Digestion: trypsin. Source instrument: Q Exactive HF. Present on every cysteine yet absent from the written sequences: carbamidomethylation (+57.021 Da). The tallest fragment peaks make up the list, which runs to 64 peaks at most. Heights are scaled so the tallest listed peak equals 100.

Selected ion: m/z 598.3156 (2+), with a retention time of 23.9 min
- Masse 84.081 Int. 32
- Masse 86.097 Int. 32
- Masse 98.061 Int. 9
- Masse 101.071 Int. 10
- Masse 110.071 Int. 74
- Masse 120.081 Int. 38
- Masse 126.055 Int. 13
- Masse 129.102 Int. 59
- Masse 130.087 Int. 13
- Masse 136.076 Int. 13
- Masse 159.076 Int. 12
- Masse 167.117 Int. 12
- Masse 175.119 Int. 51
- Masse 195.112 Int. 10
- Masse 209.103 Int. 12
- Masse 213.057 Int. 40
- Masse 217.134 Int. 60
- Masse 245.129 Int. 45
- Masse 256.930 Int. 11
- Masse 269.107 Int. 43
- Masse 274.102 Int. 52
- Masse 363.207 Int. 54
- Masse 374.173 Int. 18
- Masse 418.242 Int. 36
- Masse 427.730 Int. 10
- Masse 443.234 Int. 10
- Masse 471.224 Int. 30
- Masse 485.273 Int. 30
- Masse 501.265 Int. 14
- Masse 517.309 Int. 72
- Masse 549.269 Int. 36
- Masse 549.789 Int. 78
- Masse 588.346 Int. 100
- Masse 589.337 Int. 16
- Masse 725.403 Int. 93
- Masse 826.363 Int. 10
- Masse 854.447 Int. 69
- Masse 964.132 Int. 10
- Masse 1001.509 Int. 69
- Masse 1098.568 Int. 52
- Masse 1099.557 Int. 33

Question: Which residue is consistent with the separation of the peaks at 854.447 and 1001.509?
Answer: Between the peaks lies a gap of 147.062, matching phenylalanine (F), for which the residue mass is 147.068.

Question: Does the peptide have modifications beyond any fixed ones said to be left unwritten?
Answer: No, nothing to report.

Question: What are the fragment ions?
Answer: 175.119 -> y1 +R; 418.242 -> y4 +AAT; 517.309 -> y5 +V; 588.346 -> y6 +A; 725.403 -> y7 +H; 363.207 -> y7^2; 854.447 -> y8 +E; 427.730 -> y8^2; 1001.509 -> y9 +F; 501.265 -> y9^2; 1098.568 -> y10 +P; 549.789 -> y10^2; 195.112 -> b2 +PP; 471.224 -> b4 +FE; 167.117 -> a2; 209.103 -> int. HA; 217.134 -> int. PF-28; 245.129 -> int. PF; 374.173 -> int. PFE; 110.071 -> Imm-H; 120.081 -> Imm-F

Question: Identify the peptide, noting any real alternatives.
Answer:
* PPFEHAVAATR | near certain

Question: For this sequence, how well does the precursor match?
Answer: Taking 598.3146 as the calculated m/z, the error equals +1.7 ppm.

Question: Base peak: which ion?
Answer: For m/z 588.346, the assignment is y6: the last 6 residues (AVAATR), charge 1+.